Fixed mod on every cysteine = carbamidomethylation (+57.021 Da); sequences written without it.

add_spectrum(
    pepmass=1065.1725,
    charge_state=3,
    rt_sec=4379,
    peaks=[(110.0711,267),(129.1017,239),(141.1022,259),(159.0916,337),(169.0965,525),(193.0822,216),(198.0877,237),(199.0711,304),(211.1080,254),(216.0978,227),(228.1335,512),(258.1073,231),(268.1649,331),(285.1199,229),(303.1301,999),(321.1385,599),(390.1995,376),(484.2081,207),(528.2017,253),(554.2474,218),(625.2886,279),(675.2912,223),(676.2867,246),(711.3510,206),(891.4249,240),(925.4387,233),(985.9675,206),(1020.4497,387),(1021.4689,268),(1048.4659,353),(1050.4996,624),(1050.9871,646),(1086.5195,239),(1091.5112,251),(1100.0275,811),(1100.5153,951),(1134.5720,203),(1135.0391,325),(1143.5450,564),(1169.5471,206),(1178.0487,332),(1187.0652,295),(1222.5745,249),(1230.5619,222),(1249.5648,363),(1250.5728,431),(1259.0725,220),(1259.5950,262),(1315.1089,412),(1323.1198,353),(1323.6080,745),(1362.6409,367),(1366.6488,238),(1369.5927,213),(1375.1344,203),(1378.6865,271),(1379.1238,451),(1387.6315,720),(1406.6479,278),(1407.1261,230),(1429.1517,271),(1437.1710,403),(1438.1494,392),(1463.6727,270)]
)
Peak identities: 110.0711 (immonium H), 193.0822 (y2), 198.0877 (internal-QS-H2O), 216.0978 (internal-QS), 228.1335 (internal-VQ), 258.1073 (internal-QE), 303.1301 (y3-H2O), 321.1385 (y3), 625.2886 (b10 2+), 891.4249 (b7), 985.9675 (b16 2+), 1020.4497 (b8), 1050.4996 (b17 2+), 1091.5112 (b18-NH3 2+), 1100.0275 (b18 2+), 1135.0391 (b19-NH3 2+), 1143.5450 (b19 2+), 1178.0487 (b20-H2O 2+), 1187.0652 (b20 2+), 1230.5619 (b21 2+), 1249.5648 (b10), 1250.5728 (b22-NH3 2+), 1259.0725 (b22 2+), 1323.1198 (b23 2+), 1362.6409 (b11), 1379.1238 (b24-NH3 2+), 1387.6315 (b24 2+), 1437.1710 (b25 2+), 1463.6727 (b12)
Interpretation: KDIENQYETQITQIEHEVSSSGQEVQSS (confidence 0.90)
Modified residues: none; Elemental formula: C132H209N37O55; Share of listed intensity explained: 51%; Cleavages seen: 16 of 27; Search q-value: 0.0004; Protein's organism: Homo sapiens; Neutral mass: 3192.496 Da

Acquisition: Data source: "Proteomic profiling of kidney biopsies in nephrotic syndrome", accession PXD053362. Sample species: Homo sapiens. Sample details: material: laser-microdissected kidney biopsy tissue (FFPE); clinical group: idiopathic nephrotic syndrome. The peptides come from proteins digested with trypsin. Acquisition: HCD on Orbitrap Exploris 480.